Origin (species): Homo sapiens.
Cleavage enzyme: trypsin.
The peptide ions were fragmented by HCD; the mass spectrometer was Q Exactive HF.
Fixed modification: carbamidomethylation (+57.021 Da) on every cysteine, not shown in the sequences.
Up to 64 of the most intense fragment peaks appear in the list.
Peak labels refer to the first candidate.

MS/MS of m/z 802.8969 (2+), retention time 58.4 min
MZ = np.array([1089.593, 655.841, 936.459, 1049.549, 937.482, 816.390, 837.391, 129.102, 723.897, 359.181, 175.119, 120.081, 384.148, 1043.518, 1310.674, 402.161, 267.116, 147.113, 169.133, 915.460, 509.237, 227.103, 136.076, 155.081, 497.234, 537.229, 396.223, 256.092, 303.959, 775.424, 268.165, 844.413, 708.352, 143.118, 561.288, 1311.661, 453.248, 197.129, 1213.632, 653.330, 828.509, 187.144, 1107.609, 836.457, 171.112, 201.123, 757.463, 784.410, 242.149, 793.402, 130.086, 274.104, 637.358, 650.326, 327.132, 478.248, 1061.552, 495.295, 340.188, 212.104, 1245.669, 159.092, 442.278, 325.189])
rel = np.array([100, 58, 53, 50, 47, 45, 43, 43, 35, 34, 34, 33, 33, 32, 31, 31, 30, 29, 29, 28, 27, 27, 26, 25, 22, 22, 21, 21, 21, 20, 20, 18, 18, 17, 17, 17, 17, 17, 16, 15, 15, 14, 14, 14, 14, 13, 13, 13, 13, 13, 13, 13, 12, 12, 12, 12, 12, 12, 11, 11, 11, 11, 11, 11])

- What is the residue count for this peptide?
  13 residues.

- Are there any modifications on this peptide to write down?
  No modifications to list.

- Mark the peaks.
  * 175.119 = y1
* 653.330 = y5
* 816.390 = y6
* 915.460 = y7
* 1043.518 = y8
* 1213.632 = y10
* 1310.674 = y11
* 655.841 = y11^2+
* 267.116 = a2
* 268.165 = internal-PGL
* 396.223 = internal-PGLQ
* 495.295 = internal-PGLQV
* 120.081 = immonium F
* 136.076 = immonium Y

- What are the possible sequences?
  MYPGLQVYTFTER
Estimated confidence: 0.99
Next best: none close
Likely interfering peptide: DGTAGIPNLQLYDVK (2+, m/z 802.42): y1 147.113, b3 274.104, b5 402.161, y5 637.358, y9 1089.593